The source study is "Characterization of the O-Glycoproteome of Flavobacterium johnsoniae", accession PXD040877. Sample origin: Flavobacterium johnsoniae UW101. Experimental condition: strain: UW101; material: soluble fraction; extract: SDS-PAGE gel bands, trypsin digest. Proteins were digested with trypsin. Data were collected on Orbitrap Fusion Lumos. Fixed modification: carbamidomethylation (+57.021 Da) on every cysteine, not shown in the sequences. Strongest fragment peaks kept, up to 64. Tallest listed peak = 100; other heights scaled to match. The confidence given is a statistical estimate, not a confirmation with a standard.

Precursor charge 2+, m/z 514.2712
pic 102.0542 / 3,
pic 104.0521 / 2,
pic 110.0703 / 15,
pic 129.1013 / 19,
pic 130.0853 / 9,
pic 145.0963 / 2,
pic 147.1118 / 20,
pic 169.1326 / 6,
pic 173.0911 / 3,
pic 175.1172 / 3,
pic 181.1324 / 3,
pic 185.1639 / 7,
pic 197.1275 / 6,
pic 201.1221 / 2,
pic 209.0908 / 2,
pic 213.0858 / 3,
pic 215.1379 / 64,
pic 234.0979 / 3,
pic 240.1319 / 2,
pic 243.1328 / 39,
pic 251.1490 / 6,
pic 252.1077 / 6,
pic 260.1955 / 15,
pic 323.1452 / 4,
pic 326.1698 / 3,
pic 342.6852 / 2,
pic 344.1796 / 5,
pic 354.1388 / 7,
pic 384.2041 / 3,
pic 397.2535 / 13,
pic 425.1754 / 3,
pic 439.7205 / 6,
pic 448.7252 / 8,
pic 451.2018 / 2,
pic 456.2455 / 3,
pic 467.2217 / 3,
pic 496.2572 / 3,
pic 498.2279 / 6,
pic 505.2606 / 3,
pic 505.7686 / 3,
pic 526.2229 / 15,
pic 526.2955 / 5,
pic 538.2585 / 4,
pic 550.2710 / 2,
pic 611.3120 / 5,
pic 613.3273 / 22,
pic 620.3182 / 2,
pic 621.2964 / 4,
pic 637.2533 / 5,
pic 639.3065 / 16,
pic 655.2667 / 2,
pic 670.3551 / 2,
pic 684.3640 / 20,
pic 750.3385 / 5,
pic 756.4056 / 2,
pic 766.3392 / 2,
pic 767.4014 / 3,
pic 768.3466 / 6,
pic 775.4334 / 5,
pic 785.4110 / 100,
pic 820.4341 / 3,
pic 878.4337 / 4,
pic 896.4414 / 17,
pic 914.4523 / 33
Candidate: IETASEHLK (high)
Modified residues: none; Elemental formula: C44H74N12O16; Explained intensity: 75%; Cleavages seen: 8 of 8; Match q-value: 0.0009; Source protein: Glyceraldehyde-3-phosphate dehydrogenase (Fjoh_4590, A5FB24); Residues: 104-112; Measured neutral mass: 1026.528 Da; Termini: one end was not made by the enzyme; Order not fixed by the main ion series: none
Peaks accounted for: Imm-E (102.0542), Imm-H (110.0703), y1-H2O (129.1013), y1-NH3 (130.0853), internal TA-CO (145.0963), y1 (147.1118), internal TA (173.0911), a2 (215.1379), b2 (243.1328), internal HL (251.1490), y2 (260.1955), b3-H2O (326.1698), y6^2 (342.6852), b3 (344.1796), internal SEH (354.1388), y7-H2O^2 (384.2041), y3 (397.2535), internal ASEH (425.1754), y8-H2O^2 (448.7252), internal SEHL (467.2217), y4 (526.2955), y5 (613.3273), y6 (684.3640), b7-H2O (750.3385), y7-H2O (767.4014), b7 (768.3466), y7 (785.4110), y8-H2O (896.4414), y8 (914.4523)